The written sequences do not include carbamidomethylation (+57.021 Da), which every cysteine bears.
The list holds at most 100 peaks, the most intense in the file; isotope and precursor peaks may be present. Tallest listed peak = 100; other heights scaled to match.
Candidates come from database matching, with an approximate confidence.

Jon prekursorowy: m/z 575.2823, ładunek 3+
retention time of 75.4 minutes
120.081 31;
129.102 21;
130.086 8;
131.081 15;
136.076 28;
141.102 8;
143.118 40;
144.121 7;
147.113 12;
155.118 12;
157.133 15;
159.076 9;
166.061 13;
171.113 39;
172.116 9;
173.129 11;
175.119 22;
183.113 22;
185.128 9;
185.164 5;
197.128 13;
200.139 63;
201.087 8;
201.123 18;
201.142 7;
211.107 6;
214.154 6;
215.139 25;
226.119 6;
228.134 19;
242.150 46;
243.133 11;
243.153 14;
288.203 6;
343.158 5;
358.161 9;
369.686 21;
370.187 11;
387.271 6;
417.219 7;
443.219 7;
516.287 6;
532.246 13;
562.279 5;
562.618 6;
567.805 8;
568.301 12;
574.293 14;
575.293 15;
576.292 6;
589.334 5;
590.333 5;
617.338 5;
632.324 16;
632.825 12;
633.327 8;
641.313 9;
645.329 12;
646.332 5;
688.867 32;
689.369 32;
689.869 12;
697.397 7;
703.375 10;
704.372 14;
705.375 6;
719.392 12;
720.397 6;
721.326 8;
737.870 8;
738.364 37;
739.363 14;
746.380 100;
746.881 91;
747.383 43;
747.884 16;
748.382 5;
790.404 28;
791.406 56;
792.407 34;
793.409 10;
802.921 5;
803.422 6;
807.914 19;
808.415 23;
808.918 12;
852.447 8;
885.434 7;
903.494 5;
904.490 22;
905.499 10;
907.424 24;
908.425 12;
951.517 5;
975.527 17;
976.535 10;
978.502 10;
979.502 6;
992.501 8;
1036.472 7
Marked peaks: none made
Peptide: no confident match
Measured neutral mass: 1722.825 Da

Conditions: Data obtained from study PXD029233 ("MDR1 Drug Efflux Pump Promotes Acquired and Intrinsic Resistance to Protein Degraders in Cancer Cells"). The sample was obtained from Homo sapiens. Sample details: strain: SUM159; material: cancer cells; resistance: MZ1-resistant; extract: total proteome. The proteins had been digested by trypsin. Fragmented using HCD.